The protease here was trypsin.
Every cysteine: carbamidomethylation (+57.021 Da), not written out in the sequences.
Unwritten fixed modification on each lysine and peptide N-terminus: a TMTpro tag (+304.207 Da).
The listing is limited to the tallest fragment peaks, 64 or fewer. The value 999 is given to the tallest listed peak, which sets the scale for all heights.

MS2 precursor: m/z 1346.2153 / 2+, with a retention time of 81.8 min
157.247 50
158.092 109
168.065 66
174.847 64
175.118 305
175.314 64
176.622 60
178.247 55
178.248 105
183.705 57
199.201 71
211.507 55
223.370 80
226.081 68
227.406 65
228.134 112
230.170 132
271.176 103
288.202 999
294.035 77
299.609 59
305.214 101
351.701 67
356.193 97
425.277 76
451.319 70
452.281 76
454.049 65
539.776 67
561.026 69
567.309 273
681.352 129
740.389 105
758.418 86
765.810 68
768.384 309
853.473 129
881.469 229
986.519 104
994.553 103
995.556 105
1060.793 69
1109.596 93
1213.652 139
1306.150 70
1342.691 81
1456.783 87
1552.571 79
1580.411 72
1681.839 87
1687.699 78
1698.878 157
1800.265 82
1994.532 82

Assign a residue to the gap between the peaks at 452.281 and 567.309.
The peaks are 115.028 apart, matching aspartate (D) with residue mass 115.027.

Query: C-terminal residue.
Arginine (R)

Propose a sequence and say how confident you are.
1. FDNSLINQIENLNIQVEDIR [99%]

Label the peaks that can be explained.
y1 at 175.118, y2 at 288.202, y8 at 986.519, y10 at 1213.652, y11 at 1342.691, b1 at 452.281, b2 at 567.309, b3 at 681.352, b4 at 768.384, b5 at 881.469, b6 at 994.553, y1-NH3 at 158.092, y2-NH3 at 271.176, a4 at 740.389, a5 at 853.473, internal-IN at 228.134, internal-INQ at 356.193, tag ion at 305.214, b6 M+1 at 995.556